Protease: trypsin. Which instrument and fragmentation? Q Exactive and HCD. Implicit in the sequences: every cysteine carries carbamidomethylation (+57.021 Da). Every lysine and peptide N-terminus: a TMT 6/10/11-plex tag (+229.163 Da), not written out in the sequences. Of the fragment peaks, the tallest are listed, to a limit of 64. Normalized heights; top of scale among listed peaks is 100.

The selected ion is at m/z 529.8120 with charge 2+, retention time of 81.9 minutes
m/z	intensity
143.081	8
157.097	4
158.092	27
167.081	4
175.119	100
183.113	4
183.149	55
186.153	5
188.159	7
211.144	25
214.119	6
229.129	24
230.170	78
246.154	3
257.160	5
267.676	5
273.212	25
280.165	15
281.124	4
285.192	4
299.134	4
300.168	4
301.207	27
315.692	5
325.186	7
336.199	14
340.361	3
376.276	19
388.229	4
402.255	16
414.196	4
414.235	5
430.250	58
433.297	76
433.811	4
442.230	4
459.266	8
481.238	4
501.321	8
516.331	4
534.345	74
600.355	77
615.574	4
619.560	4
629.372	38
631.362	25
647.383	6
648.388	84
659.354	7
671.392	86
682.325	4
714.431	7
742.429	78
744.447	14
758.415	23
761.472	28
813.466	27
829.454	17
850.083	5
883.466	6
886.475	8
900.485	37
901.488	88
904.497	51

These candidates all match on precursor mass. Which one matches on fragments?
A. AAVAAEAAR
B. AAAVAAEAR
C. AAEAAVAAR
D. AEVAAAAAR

(D)

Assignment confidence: almost certain, 99%
Fragment matches: 143.081 int AA, 158.092 y1-NH3+, 175.119 y1+, 214.119 int AAA, 229.129 y2-NH3+, 230.170 whole tag, 246.154 y2+, 273.212 a1+, 300.168 y3-NH3+, 301.207 b1+, 388.229 y4+, 402.255 a2+, 430.250 b2+, 459.266 y5+, 501.321 a3+, 600.355 b4+, 629.372 y7+, 671.392 b5+, 714.431 a6+, 742.429 b6+, 758.415 y8+, 813.466 b7+